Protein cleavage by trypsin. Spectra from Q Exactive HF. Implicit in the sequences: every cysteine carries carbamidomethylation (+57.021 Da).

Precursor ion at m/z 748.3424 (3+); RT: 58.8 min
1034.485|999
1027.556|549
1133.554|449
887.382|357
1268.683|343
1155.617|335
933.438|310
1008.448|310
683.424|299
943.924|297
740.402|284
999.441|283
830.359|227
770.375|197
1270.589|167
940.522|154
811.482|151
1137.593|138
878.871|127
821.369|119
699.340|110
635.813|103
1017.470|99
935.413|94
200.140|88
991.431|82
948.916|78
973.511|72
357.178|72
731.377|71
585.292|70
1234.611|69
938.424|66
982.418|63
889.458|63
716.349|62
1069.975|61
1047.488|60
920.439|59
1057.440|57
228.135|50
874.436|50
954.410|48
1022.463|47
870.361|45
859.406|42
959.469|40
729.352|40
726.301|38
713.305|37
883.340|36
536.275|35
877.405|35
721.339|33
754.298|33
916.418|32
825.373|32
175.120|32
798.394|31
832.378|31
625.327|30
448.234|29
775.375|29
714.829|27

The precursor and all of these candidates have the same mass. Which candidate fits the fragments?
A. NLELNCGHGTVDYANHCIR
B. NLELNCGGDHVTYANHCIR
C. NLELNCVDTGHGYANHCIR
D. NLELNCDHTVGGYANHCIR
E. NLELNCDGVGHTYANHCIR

B - NLELNCGGDHVTYANHCIR. Matching the b and y ions to the spectrum gives 13 for A, 15 for B, 12 for C, 13 for D and 13 for E.

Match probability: 99%
Fragment annotation: 1034.485 [y8]; 1133.554 [y9]; 887.382 [y15²⁺]; 933.438 [y7]; 1008.448 [y17²⁺]; 943.924 [y16²⁺]; 999.441 [y17-H2O²⁺]; 830.359 [y14²⁺]; 770.375 [y6]; 878.871 [y15-NH3²⁺]; 699.340 [y5]; 635.813 [y10²⁺]; 935.413 [y16-NH3²⁺]; 200.140 [a2]; 357.178 [b3]; 585.292 [y4]; 228.135 [b2]; 916.418 [y7-NH3]; 175.120 [y1]; 448.234 [y3]